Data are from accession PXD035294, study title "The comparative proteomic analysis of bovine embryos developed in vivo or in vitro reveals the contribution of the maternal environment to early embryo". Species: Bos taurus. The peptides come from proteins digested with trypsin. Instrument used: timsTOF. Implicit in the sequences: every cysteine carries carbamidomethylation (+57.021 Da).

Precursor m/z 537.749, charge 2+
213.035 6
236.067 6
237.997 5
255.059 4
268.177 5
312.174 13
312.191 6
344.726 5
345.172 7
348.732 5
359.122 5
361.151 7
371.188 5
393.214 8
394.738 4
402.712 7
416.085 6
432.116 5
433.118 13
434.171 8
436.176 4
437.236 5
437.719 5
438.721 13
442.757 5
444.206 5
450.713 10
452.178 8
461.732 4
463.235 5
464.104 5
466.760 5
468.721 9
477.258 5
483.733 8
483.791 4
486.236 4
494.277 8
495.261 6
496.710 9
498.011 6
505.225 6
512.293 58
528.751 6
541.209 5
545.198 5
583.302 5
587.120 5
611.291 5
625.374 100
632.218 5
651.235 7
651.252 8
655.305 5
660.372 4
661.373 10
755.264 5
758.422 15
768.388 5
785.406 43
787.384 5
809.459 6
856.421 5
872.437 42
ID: DSSCLSLHR
Reliability: 99%
Other contenders: none close
Mods: only the fixed ones; Theoretical neutral mass: 1073.4924 Da; Source protein: Pleckstrin homology and RhoGEF domain containing G1 (PLEKHG1, A0AAA9SF51); Precursor neutral mass: 1073.483 Da; Order taken from the database: D1-S2, S6-L7, H8-R9
Matched peaks:
  312.174 y(2)
  361.151 int SCL
  393.214 y(6)++
  432.116 b(4)-H2O
  494.277 y(4)-H2O
  495.261 y(4)-NH3
  512.293 y(4)
  528.751 precursor-H2O++
  545.198 b(5)-H2O
  625.374 y(5)
  768.388 y(6)-NH3
  785.406 y(6)
  872.437 y(7)